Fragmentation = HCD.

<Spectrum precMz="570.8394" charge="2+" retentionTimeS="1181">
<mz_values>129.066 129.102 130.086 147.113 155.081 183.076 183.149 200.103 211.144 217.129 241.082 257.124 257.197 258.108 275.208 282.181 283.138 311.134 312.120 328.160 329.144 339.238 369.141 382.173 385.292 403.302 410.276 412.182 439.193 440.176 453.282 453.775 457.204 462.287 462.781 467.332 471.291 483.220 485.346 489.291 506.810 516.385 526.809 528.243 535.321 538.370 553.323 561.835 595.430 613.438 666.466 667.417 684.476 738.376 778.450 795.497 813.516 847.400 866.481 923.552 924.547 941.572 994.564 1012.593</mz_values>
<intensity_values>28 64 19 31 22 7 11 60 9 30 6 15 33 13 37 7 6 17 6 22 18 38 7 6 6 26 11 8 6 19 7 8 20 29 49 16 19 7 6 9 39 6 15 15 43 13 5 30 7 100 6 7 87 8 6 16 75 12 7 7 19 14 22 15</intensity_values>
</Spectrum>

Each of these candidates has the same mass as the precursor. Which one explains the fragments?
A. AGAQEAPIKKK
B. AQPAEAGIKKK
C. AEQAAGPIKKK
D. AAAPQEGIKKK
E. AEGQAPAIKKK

Answer: A
Per candidate, the matched b and y ions number 18 for A, 11 for B, 11 for C, 8 for D and 11 for E.

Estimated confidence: firm
Matched peaks: 129.066 b2+, 129.102 y1-H2O+, 130.086 y1-NH3+, 147.113 y1+, 183.149 int PI-CO, 200.103 b3+, 211.144 int PI, 257.124 int GAQ, 257.197 y2-H2O+, 258.108 int QE, 275.208 y2+, 282.181 int API, 311.134 b4-NH3+, 328.160 b4+, 329.144 int AQE, 339.238 int PIK, 385.292 y3-H2O+, 403.302 y3+, 410.276 int APIK, 439.193 b5-H2O+, 440.176 b5-NH3+, 457.204 b5+, 462.287 y8-H2O++, 462.781 y8-NH3++, 467.332 int PIKK, 471.291 y8++, 506.810 y9++, 516.385 y4+, 526.809 y10-NH3++, 528.243 b6+, 535.321 y10++, 561.835 parent-H2O++, 613.438 y5+, 684.476 y6+, 738.376 b8+, 813.516 y7+, 924.547 y8-NH3+, 941.572 y8+, 994.564 b10+